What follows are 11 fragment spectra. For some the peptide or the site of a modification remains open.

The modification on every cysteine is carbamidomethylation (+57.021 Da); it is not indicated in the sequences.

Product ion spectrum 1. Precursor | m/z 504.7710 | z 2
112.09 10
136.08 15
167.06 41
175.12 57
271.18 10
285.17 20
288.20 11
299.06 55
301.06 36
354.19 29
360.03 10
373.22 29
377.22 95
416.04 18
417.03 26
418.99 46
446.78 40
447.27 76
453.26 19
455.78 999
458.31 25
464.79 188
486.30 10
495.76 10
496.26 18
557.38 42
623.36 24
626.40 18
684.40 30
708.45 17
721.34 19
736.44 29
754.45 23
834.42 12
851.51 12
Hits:
* RQS(+79.97)VGLIR 99%
Mass error: -0.3 ppm | Intensity explained: 65% | Bonds covered: 5 of 7 | Measured neutral mass: 1007.527 Da
Assigned peaks:
112.09 10 imm R-NH3
136.08 15 ?
167.06 41 ?
175.12 57 y1
271.18 10 y2-NH3
285.17 20 b2
288.20 11 y2
299.06 55 ?
301.06 36 ?
354.19 29 b3-H3PO4
360.03 10 ?
373.22 29 ?
377.22 95 ?
416.04 18 ?
417.03 26 ?
418.99 46 ?
446.78 40 ?
447.27 76 ?
453.26 19 b4-H3PO4
455.78 999 p-H3PO4(2+)
458.31 25 y4
464.79 188 ?
486.30 10 ?
495.76 10 p-H2O(2+)
496.26 18 p-NH3(2+)
557.38 42 y5
623.36 24 b6-H3PO4
626.40 18 y6-H3PO4
684.40 30 ?
708.45 17 ?
721.34 19 b6
736.44 29 b7-H3PO4
754.45 23 y7-H3PO4
834.42 12 b7
851.51 12 ?

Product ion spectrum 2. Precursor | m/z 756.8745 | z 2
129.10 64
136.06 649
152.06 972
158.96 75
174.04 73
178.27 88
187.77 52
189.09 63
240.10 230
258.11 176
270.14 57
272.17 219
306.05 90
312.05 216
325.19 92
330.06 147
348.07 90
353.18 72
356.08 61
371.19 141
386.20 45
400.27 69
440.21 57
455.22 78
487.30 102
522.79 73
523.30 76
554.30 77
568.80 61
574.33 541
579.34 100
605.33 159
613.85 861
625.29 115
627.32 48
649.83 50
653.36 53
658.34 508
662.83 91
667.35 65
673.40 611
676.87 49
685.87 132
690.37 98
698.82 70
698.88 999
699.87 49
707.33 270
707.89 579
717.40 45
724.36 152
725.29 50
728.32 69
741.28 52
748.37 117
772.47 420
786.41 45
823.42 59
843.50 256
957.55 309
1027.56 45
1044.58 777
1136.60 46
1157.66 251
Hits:
* STS(+79.97)ISNAVVSSKPR 98%
Mass error: -0.0 ppm | Intensity explained: 49% | Bonds covered: 11 of 13 | Measured neutral mass: 1511.734 Da
Assigned peaks:
129.10 64 ?
136.06 649 ?
152.06 972 ?
158.96 75 ?
174.04 73 ?
178.27 88 ?
187.77 52 ?
189.09 63 b2
240.10 230 ?
258.11 176 b3-H3PO4
270.14 57 ?
272.17 219 y2
306.05 90 ?
312.05 216 ?
325.19 92 ?
330.06 147 ?
348.07 90 ?
353.18 72 ?
356.08 61 b3
371.19 141 b4-H3PO4
386.20 45 int ISNA
400.27 69 y3
440.21 57 ?
455.22 78 ?
487.30 102 y4
522.79 73 y10(2+)
523.30 76 y10(2+) isotope
554.30 77 ?
568.80 61 ?
574.33 541 y5
579.34 100 y11(2+)
605.33 159 ?
613.85 861 y12-H3PO4(2+)
625.29 115 ?
627.32 48 ?
649.83 50 ?
653.36 53 ?
658.34 508 ?
662.83 91 y12(2+)
667.35 65 ?
673.40 611 y6
676.87 49 ?
685.87 132 ?
690.37 98 ?
698.82 70 ?
698.88 999 ?
699.87 49 ?
707.33 270 ?
707.89 579 p-H3PO4(2+)
717.40 45 ?
724.36 152 ?
725.29 50 ?
728.32 69 ?
741.28 52 b7
748.37 117 p-NH3(2+)
772.47 420 y7
786.41 45 ?
823.42 59 ?
843.50 256 y8
957.55 309 y9
1027.56 45 y10-NH3
1044.58 777 y10
1136.60 46 ?
1157.66 251 y11

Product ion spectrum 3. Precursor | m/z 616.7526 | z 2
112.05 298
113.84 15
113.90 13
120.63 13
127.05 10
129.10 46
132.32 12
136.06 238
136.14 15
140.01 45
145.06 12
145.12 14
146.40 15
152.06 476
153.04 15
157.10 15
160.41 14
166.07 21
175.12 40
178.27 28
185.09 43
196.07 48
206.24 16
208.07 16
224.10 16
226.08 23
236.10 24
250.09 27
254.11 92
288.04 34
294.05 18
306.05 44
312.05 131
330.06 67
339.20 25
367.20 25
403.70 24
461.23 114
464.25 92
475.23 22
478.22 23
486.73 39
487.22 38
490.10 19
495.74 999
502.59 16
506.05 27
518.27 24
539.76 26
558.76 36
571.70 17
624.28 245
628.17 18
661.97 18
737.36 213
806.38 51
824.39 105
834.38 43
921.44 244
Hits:
* GSS(+79.97)PSLCSTTR 98%
Mass error: +0.2 ppm | Intensity explained: 50% | Bonds covered: 7 of 10 | Measured neutral mass: 1231.491 Da
Assigned peaks:
112.05 298 ?
113.84 15 ?
113.90 13 ?
120.63 13 ?
127.05 10 b2-H2O
129.10 46 ?
132.32 12 ?
136.06 238 ?
136.14 15 ?
140.01 45 ?
145.06 12 b2
145.12 14 ?
146.40 15 ?
152.06 476 ?
153.04 15 ?
157.10 15 int PS-CO
160.41 14 ?
166.07 21 ?
175.12 40 y1
178.27 28 ?
185.09 43 int PS
196.07 48 ?
206.24 16 ?
208.07 16 ?
224.10 16 ?
226.08 23 ?
236.10 24 ?
250.09 27 ?
254.11 92 ?
288.04 34 ?
294.05 18 b3-H2O
306.05 44 ?
312.05 131 ?
330.06 67 ?
339.20 25 ?
367.20 25 ?
403.70 24 y7-H2O(2+)
461.23 114 y8(2+)
464.25 92 y4
475.23 22 ?
478.22 23 ?
486.73 39 ?
487.22 38 ?
490.10 19 ?
495.74 999 y9-H3PO4(2+)
502.59 16 ?
506.05 27 ?
518.27 24 ?
539.76 26 ?
558.76 36 ?
571.70 17 ?
624.28 245 y5
628.17 18 ?
661.97 18 ?
737.36 213 y6
806.38 51 y7-H2O
824.39 105 y7
834.38 43 ?
921.44 244 y8

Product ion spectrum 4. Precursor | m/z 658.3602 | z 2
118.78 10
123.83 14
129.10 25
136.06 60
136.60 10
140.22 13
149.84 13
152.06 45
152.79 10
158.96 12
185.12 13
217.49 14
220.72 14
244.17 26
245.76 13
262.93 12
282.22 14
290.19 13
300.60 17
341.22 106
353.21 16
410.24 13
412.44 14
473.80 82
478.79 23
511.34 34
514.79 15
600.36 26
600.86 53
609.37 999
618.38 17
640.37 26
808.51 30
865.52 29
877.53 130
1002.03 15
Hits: no reliable match
Measured neutral mass: 1314.706 Da

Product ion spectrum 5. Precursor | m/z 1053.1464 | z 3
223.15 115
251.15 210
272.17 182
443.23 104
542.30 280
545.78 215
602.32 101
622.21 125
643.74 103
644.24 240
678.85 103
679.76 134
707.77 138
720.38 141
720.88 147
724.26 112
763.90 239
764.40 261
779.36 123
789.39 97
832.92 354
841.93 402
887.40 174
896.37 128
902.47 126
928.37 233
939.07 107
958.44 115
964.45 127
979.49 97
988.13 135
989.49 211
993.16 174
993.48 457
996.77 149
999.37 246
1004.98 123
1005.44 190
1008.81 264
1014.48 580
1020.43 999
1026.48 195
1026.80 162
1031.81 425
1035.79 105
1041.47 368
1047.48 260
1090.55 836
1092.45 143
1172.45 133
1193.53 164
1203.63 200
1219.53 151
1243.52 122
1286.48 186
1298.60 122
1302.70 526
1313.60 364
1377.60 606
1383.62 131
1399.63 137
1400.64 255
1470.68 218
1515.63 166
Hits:
* GIGGNFKDLSTLVHSSS(+79.97)PSTSSNM(+15.99)DVGNPR 90%
* GIGGNFKDLSTLVHSS(+79.97)SPSTSSNM(+15.99)DVGNPR 5%
Localization is not certain.
Mass error: -0.3 ppm | Intensity explained: 44% | Bonds covered: 14 of 29 | Measured neutral mass: 3156.417 Da
Assigned peaks for the first candidate:
223.15 115 ?
251.15 210 ?
272.17 182 y2
443.23 104 y4
542.30 280 y5
545.78 215 b11(2+)
602.32 101 b12(2+)
622.21 125 ?
643.74 103 ?
644.24 240 ?
678.85 103 ?
679.76 134 ?
707.77 138 ?
720.38 141 b14(2+)
720.88 147 b14(2+) isotope
724.26 112 ?
763.90 239 b15(2+)
764.40 261 b15(2+) isotope
779.36 123 ?
789.39 97 b8
832.92 354 ?
841.93 402 b17-H3PO4(2+)
887.40 174 ?
896.37 128 y17-CH4SO(2+)
902.47 126 b9
928.37 233 y17(2+)
939.07 107 ?
958.44 115 ?
964.45 127 ?
979.49 97 ?
988.13 135 ?
989.49 211 b10
993.16 174 ?
993.48 457 ?
996.77 149 ?
999.37 246 ?
1004.98 123 ?
1005.44 190 y9
1008.81 264 ?
1014.48 580 ?
1020.43 999 ?
1026.48 195 ?
1026.80 162 ?
1031.81 425 p-CH4SO(3+)
1035.79 105 ?
1041.47 368 ?
1047.48 260 p-NH3(3+)
1090.55 836 b11
1092.45 143 ?
1172.45 133 ?
1193.53 164 y11
1203.63 200 b12
1219.53 151 ?
1243.52 122 ?
1286.48 186 ?
1298.60 122 ?
1302.70 526 b13
1313.60 364 y13-CH4SO
1377.60 606 y13
1383.62 131 ?
1399.63 137 ?
1400.64 255 ?
1470.68 218 ?
1515.63 166 ?

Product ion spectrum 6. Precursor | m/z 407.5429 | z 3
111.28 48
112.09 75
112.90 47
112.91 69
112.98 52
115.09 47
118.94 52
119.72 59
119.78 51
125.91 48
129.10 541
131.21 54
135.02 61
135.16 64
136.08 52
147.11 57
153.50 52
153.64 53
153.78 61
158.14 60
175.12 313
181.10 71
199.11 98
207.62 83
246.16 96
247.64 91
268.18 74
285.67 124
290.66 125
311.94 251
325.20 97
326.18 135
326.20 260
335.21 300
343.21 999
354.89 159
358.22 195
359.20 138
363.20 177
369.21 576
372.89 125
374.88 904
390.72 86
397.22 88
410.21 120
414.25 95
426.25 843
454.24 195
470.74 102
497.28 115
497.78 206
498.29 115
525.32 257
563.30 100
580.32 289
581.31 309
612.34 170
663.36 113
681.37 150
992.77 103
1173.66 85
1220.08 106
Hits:
* KREPSVT(+79.97)PAR 95%
Mass error: -0.5 ppm | Intensity explained: 52% | Bonds covered: 4 of 9 | Measured neutral mass: 1219.607 Da
Assigned peaks:
111.28 48 ?
112.09 75 imm R-NH3
112.90 47 ?
112.91 69 ?
112.98 52 ?
115.09 47 ?
118.94 52 ?
119.72 59 ?
119.78 51 ?
125.91 48 ?
129.10 541 ?
131.21 54 ?
135.02 61 ?
135.16 64 ?
136.08 52 ?
147.11 57 ?
153.50 52 ?
153.64 53 ?
153.78 61 ?
158.14 60 ?
175.12 313 y1
181.10 71 ?
199.11 98 b3-NH3(2+)
207.62 83 b3(2+)
246.16 96 y2
247.64 91 b4-NH3(2+)
268.18 74 b2-NH3
285.67 124 ?
290.66 125 b5-H2O(2+)
311.94 251 ?
325.20 97 y3-H2O
326.18 135 y3-NH3
326.20 260 ?
335.21 300 ?
343.21 999 y3
354.89 159 ?
358.22 195 ?
359.20 138 ?
363.20 177 ?
369.21 576 ?
372.89 125 ?
374.88 904 p-H3PO4(3+)
390.72 86 b7-H3PO4(2+)
397.22 88 b3-NH3
410.21 120 ?
414.25 95 b3
426.25 843 y4-H3PO4
454.24 195 ?
470.74 102 ?
497.28 115 ?
497.78 206 y9-H3PO4(2+)
498.29 115 y9-H3PO4(2+) isotope
525.32 257 y5-H3PO4
563.30 100 ?
580.32 289 b5-H2O
581.31 309 b5-NH3
612.34 170 y6-H3PO4
663.36 113 ?
681.37 150 ?
992.77 103 ?
1173.66 85 ?
1220.08 106 ?

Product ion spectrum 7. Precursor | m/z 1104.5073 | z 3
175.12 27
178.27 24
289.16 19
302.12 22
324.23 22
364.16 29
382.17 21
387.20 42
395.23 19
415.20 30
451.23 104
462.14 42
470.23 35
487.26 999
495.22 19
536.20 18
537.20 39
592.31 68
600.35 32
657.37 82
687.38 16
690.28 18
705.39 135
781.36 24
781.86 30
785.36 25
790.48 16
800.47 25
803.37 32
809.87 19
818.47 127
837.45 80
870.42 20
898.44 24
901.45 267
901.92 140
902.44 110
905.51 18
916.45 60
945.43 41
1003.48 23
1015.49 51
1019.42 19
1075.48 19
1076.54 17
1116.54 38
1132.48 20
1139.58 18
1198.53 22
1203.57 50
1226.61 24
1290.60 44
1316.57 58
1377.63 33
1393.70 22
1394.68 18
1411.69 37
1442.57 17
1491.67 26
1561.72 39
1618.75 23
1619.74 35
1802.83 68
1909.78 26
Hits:
* GAS(+79.97)PSPIIISGSSSTSPSGPSSSSTNPM(+15.99)GIPTNR 60%
* GASPS(+79.97)PIIISGSSSTSPSGPSSSSTNPM(+15.99)GIPTNR 40%
Localization is not certain.
Measured neutral mass: 3310.500 Da
Assigned peaks for the first candidate:
175.12 27 y1
178.27 24 ?
289.16 19 y2
302.12 22 int PM(+15.99)G
324.23 22 int PII
364.16 29 ?
382.17 21 b5-H3PO4
387.20 42 ?
395.23 19 int PSPI
415.20 30 int PM(+15.99)GI
451.23 104 y8(2+)
462.14 42 b5-H2O
470.23 35 y4-NH3
487.26 999 y4
495.22 19 ?
536.20 18 ?
537.20 39 ?
592.31 68 b7-H3PO4
600.35 32 y5
657.37 82 y6
687.38 16 ?
690.28 18 b7
705.39 135 b8-H3PO4
781.36 24 y15(2+)
781.86 30 y15(2+) isotope
785.36 25 b8-H2O
790.48 16 ?
800.47 25 ?
803.37 32 b8
809.87 19 y16(2+)
818.47 127 b9-H3PO4
837.45 80 y8-CH4SO
870.42 20 ?
898.44 24 b9-H2O
901.45 267 y8
901.92 140 y18(2+)
902.44 110 ?
905.51 18 b10-H3PO4
916.45 60 b9
945.43 41 y19(2+)
1003.48 23 b10
1015.49 51 y9
1019.42 19 ?
1075.48 19 ?
1076.54 17 ?
1116.54 38 y10
1132.48 20 ?
1139.58 18 y11-CH4SO
1198.53 22 y25(2+)
1203.57 50 y11
1226.61 24 y12-CH4SO
1290.60 44 y12
1316.57 58 ?
1377.63 33 y13
1393.70 22 ?
1394.68 18 ?
1411.69 37 b16-H3PO4
1442.57 17 ?
1491.67 26 b16-H2O
1561.72 39 y15
1618.75 23 y16
1619.74 35 y16 isotope
1802.83 68 y18
1909.78 26 ?

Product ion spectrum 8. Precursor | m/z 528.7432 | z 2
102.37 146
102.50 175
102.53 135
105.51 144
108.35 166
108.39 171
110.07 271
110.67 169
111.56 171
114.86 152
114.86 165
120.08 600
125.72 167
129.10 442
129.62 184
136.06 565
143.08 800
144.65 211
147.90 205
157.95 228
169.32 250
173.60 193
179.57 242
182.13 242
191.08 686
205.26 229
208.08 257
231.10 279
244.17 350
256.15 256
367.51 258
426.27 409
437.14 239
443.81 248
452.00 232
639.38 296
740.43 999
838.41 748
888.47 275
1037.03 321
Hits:
* SMTNVLS(+79.97)PK 99%
Mass error: -0.4 ppm | Intensity explained: 32% | Bonds covered: 2 of 8 | Measured neutral mass: 1055.472 Da
Assigned peaks:
102.37 146 ?
102.50 175 ?
102.53 135 ?
105.51 144 ?
108.35 166 ?
108.39 171 ?
110.07 271 ?
110.67 169 ?
111.56 171 ?
114.86 152 ?
114.86 165 ?
120.08 600 ?
125.72 167 ?
129.10 442 y1-H2O
129.62 184 ?
136.06 565 ?
143.08 800 ?
144.65 211 ?
147.90 205 ?
157.95 228 ?
169.32 250 ?
173.60 193 ?
179.57 242 ?
182.13 242 ?
191.08 686 a2
205.26 229 ?
208.08 257 ?
231.10 279 ?
244.17 350 y2
256.15 256 ?
367.51 258 ?
426.27 409 y4-H3PO4
437.14 239 ?
443.81 248 ?
452.00 232 ?
639.38 296 y6-H3PO4
740.43 999 y7-H3PO4
838.41 748 y7
888.47 275 ?
1037.03 321 ?

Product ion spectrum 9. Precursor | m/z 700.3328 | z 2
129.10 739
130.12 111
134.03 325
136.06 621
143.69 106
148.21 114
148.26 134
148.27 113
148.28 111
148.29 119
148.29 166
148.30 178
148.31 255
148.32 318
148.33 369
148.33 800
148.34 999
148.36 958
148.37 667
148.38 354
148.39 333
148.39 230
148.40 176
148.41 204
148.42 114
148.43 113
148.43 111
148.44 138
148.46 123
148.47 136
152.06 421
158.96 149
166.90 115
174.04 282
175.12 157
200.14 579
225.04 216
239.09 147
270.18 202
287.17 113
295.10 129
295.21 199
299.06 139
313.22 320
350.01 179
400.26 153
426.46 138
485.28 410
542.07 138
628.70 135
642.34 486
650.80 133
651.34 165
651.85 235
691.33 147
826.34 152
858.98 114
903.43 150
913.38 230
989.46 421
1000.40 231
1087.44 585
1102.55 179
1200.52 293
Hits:
* AKISSSSSS(+79.97)PNVR 75%
* AKISSSSS(+79.97)SPNVR 10%
* AKISSSS(+79.97)SSPNVR 10%
Localization is not certain.
Measured neutral mass: 1398.651 Da
Assigned peaks for the first candidate:
129.10 739 ?
130.12 111 ?
134.03 325 ?
136.06 621 ?
143.69 106 ?
148.21 114 ?
148.26 134 ?
148.27 113 ?
148.28 111 ?
148.29 119 ?
148.29 166 ?
148.30 178 ?
148.31 255 ?
148.32 318 ?
148.33 369 ?
148.33 800 ?
148.34 999 ?
148.36 958 ?
148.37 667 ?
148.38 354 ?
148.39 333 ?
148.39 230 ?
148.40 176 ?
148.41 204 ?
148.42 114 ?
148.43 113 ?
148.43 111 ?
148.44 138 ?
148.46 123 ?
148.47 136 ?
152.06 421 ?
158.96 149 ?
166.90 115 ?
174.04 282 ?
175.12 157 y1
200.14 579 b2
225.04 216 ?
239.09 147 ?
270.18 202 ?
287.17 113 ?
295.10 129 ?
295.21 199 b3-H2O
299.06 139 ?
313.22 320 b3
350.01 179 ?
400.26 153 b4
426.46 138 ?
485.28 410 y4
542.07 138 ?
628.70 135 ?
642.34 486 ?
650.80 133 ?
651.34 165 p-H3PO4(2+)
651.85 235 p-H3PO4(2+) isotope
691.33 147 p-H2O(2+)
826.34 152 y7
858.98 114 ?
903.43 150 ?
913.38 230 y8
989.46 421 y10-H3PO4
1000.40 231 y9
1087.44 585 y10
1102.55 179 y11-H3PO4
1200.52 293 y11

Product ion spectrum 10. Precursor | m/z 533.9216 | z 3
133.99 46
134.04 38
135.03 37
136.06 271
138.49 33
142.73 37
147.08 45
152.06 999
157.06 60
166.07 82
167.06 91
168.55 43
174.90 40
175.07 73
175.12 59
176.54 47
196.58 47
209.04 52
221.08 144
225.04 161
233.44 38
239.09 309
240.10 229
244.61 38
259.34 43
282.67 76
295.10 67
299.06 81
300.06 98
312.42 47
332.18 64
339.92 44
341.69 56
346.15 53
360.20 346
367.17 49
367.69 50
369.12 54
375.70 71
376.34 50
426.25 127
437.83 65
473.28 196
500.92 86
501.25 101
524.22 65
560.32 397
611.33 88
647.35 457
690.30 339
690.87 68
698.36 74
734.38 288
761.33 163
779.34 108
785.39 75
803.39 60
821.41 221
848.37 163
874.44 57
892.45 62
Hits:
* LRSS(+79.97)PSASSSSLANR 75%
* LRS(+79.97)SPSASSSSLANR 25%
Localization is not certain.
Measured neutral mass: 1598.743 Da
Assigned peaks for the first candidate:
133.99 46 ?
134.04 38 ?
135.03 37 ?
136.06 271 ?
138.49 33 ?
142.73 37 ?
147.08 45 int SS-CO
152.06 999 ?
157.06 60 int SS-H2O
166.07 82 ?
167.06 91 ?
168.55 43 ?
174.90 40 ?
175.07 73 int SS
175.12 59 y1
176.54 47 ?
196.58 47 ?
209.04 52 ?
221.08 144 ?
225.04 161 ?
233.44 38 ?
239.09 309 ?
240.10 229 ?
244.61 38 ?
259.34 43 ?
282.67 76 ?
295.10 67 ?
299.06 81 ?
300.06 98 ?
312.42 47 ?
332.18 64 ?
339.92 44 ?
341.69 56 ?
346.15 53 ?
360.20 346 y3
367.17 49 ?
367.69 50 y7(2+)
369.12 54 ?
375.70 71 ?
376.34 50 ?
426.25 127 b4-H3PO4
437.83 65 ?
473.28 196 y4
500.92 86 ?
501.25 101 ?
524.22 65 b4
560.32 397 y5
611.33 88 ?
647.35 457 y6
690.30 339 b6-H2O
690.87 68 ?
698.36 74 ?
734.38 288 y7
761.33 163 b7-H2O
779.34 108 b7
785.39 75 ?
803.39 60 y8-H2O
821.41 221 y8
848.37 163 b8-H2O
874.44 57 y9-H2O
892.45 62 y9

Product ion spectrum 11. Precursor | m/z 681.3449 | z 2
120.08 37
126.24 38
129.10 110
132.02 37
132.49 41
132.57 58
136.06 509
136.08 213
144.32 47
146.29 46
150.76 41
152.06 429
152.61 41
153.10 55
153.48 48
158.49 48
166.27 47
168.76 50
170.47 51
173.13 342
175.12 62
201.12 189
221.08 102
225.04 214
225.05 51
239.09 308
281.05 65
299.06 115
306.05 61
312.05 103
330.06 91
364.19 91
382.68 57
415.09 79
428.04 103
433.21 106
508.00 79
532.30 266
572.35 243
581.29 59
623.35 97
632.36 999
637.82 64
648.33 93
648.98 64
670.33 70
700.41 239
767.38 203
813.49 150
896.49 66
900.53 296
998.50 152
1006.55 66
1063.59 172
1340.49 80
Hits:
* SLYSLQS(+79.97)ISKR 50%
* SLYSLQSIS(+79.97)KR 45%
Localization is not certain.
Measured neutral mass: 1360.675 Da
Assigned peaks for the first candidate:
120.08 37 ?
126.24 38 ?
129.10 110 ?
132.02 37 ?
132.49 41 ?
132.57 58 ?
136.06 509 ?
136.08 213 imm Y
144.32 47 ?
146.29 46 ?
150.76 41 ?
152.06 429 ?
152.61 41 ?
153.10 55 ?
153.48 48 ?
158.49 48 ?
166.27 47 ?
168.76 50 ?
170.47 51 ?
173.13 342 a2
175.12 62 y1
201.12 189 b2
221.08 102 ?
225.04 214 ?
225.05 51 ?
239.09 308 ?
281.05 65 ?
299.06 115 ?
306.05 61 ?
312.05 103 ?
330.06 91 ?
364.19 91 b3
382.68 57 ?
415.09 79 ?
428.04 103 ?
433.21 106 b4-H2O
508.00 79 ?
532.30 266 y9-H3PO4(2+)
572.35 243 y5-H3PO4
581.29 59 y9(2+)
623.35 97 ?
632.36 999 p-H3PO4(2+)
637.82 64 y10(2+)
648.33 93 ?
648.98 64 ?
670.33 70 y5
700.41 239 y6-H3PO4
767.38 203 ?
813.49 150 y7-H3PO4
896.49 66 ?
900.53 296 y8-H3PO4
998.50 152 y8
1006.55 66 ?
1063.59 172 y9-H3PO4
1340.49 80 ?

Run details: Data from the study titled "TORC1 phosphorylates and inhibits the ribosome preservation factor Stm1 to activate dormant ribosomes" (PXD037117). Organisms in this study: Saccharomyces cerevisiae and Homo sapiens. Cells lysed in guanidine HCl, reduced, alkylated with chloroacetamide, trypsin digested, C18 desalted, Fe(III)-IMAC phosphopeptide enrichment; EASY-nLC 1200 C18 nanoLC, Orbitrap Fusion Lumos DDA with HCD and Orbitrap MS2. Note that the instrument was Orbitrap Fusion Lumos.